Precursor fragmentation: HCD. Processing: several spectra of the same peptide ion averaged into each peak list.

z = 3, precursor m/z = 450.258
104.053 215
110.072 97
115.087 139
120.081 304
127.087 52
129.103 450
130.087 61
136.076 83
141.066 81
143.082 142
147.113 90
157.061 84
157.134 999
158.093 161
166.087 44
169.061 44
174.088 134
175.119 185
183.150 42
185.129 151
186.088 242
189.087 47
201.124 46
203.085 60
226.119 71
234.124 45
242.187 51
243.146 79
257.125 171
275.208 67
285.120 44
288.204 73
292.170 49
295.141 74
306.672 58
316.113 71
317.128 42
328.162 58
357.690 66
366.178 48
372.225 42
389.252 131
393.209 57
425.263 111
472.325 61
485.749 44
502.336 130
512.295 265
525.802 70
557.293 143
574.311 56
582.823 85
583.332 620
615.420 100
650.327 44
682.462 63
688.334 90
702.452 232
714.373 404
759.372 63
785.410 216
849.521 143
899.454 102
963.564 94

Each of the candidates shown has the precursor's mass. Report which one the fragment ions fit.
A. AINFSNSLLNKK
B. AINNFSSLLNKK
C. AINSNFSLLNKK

Choice C (AINSNFSLLNKK).

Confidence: 99%
Fragment matches: [(120.081, "imm F"), (129.103, "y1-H2O"), (130.087, "y1-NH3"), (147.113, "y1"), (157.134, "a2"), (185.129, "b2"), (275.208, "y2"), (372.225, "y3-NH3"), (389.252, "y3"), (425.263, "y7^2"), (502.336, "y4"), (525.802, "y9^2"), (574.311, "y10-NH3^2"), (582.823, "y10^2"), (615.420, "y5"), (702.452, "y6"), (849.521, "y7"), (963.564, "y8")]